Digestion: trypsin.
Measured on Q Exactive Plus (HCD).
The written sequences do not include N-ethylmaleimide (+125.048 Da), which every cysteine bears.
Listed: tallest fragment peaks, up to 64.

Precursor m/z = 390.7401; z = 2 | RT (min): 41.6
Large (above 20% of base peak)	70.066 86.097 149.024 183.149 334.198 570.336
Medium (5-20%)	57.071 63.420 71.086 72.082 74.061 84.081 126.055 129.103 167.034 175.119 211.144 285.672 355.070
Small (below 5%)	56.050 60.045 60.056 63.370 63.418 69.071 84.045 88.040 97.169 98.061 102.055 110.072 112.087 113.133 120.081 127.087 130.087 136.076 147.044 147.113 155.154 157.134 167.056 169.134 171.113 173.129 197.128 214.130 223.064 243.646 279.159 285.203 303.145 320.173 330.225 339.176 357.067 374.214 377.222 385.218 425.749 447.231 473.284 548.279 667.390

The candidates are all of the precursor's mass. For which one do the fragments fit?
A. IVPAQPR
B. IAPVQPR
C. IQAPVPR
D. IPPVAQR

D

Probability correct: 95%
Peak labels: 70.066 immonium P, 72.082 immonium V, 84.045 immonium Q-NH3, 86.097 immonium L/I, 112.087 immonium R-NH3, 169.134 PV-CO internal, 171.113 VA internal, 175.119 y(1), 183.149 a(2), 197.128 PV internal, 211.144 b(2), 285.672 y(5)(2+), 334.198 y(6)(2+), 374.214 y(3), 473.284 y(4), 570.336 y(5), 667.390 y(6)